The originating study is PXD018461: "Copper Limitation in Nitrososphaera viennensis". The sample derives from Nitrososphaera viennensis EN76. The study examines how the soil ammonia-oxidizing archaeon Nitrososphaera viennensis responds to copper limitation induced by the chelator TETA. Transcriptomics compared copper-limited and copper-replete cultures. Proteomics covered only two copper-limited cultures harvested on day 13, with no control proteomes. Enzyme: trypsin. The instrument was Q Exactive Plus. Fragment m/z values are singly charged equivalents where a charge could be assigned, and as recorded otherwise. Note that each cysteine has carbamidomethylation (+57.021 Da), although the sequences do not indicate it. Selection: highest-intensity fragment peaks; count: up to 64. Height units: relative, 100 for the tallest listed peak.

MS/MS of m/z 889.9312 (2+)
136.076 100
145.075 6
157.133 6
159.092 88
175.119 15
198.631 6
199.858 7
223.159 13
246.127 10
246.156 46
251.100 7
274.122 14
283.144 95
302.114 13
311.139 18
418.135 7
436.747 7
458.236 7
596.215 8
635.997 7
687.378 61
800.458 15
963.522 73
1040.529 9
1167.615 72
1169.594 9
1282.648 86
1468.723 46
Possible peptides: {"YFWDGFYLSNTPLR": "99%"}
Explained intensity: 80%; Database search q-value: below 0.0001; Protein match: Putative Patatin-like phospholipase (NVIE_001780, A0A060HL95); Observed mass: 1777.848 Da
Peaks accounted for:
- 136.076: imm(Y)
- 283.144: a2+
- 159.092: imm(W)
- 1282.648: y11+
- 963.522: y8+
- 1167.615: y10+
- 687.378: y6+
- 1468.723: y12+
- 311.139: b2+
- 800.458: y7+
- 175.119: y1+
- 302.114: WD internal